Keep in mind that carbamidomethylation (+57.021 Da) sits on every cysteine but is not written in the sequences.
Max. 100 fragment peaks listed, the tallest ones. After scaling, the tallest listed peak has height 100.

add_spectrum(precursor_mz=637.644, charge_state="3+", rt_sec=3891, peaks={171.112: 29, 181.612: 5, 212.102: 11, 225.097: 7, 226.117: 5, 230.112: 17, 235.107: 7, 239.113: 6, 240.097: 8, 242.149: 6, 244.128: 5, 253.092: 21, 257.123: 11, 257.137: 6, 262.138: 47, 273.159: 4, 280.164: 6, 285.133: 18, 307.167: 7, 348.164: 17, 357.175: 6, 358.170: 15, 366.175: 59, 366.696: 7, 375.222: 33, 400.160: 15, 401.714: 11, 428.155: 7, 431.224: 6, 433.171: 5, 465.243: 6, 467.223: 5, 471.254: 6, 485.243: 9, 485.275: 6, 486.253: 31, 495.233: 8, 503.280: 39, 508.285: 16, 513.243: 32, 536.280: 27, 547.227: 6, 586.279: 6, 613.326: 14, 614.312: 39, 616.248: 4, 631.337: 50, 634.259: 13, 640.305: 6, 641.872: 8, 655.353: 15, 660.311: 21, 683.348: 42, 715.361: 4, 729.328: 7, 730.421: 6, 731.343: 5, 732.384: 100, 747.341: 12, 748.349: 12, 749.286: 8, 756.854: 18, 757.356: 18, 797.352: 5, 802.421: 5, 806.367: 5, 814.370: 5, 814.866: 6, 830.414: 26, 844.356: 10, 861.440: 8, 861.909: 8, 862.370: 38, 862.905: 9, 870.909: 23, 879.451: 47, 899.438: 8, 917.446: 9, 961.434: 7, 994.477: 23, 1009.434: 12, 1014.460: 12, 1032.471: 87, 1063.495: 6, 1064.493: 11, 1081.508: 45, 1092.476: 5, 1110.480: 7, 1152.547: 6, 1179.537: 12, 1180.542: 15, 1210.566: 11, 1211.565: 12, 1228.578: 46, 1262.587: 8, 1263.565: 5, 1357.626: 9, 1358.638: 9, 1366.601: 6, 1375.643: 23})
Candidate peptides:
#1 AVLDHFFSDFTQQLDK (almost certain, 99%)
Modifications: none; Molecular formula: C88H127N21O27; Calculated monoisotopic mass: 1909.9210 Da; Bonds covered: 13 of 15; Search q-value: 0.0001; Order taken from the database: A1-V2, D15-K16
What each peak is:
  171.112 b2
  212.102 TQ-H2O internal
  225.097 DH-CO internal
  230.112 TQ internal
  235.107 FS internal
  242.149 QL internal
  244.128 y2-H2O
  253.092 DH internal
  257.123 QQ internal
  257.137 HF-CO internal
  262.138 y2
  285.133 HF internal
  307.167 y5-H2O^2
  357.175 QLD internal
  358.170 TQQ internal
  366.175 LDH internal
  366.696 y6^2
  375.222 y3
  400.160 DHF internal
  431.224 y7-H2O^2
  465.243 VLDH internal
  471.254 TQQL internal
  486.253 y4-NH3
  503.280 y4
  508.285 a5
  513.243 LDHF internal
  536.280 b5
  547.227 DHFF internal
  613.326 y5-H2O
  614.312 y5-NH3
  631.337 y5
  655.353 a6
  683.348 b6
  715.361 y6-NH3
  732.384 y6
  756.854 y12^2
  757.356 y12^2 iso1
  802.421 a7
  814.370 y13^2
  814.866 y13^2 iso1
  830.414 b7
  861.440 y7-H2O
  861.909 y14-H2O^2
  870.909 y14^2
  879.451 y7
  899.438 b8-H2O
  917.446 b8
  994.477 y8
  1014.460 b9-H2O
  1032.471 b9
  1063.495 y9-H2O
  1081.508 y9
  1179.537 b10
  1180.542 b10 iso1
  1210.566 y10-H2O
  1211.565 y10-H2O iso1
  1228.578 y10
  1262.587 b11-H2O
  1357.626 y11-H2O
  1358.638 y11-H2O iso1
  1375.643 y11

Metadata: The protein sample was treated with trypsin for digestion. Acquisition: HCD on Orbitrap Fusion Lumos.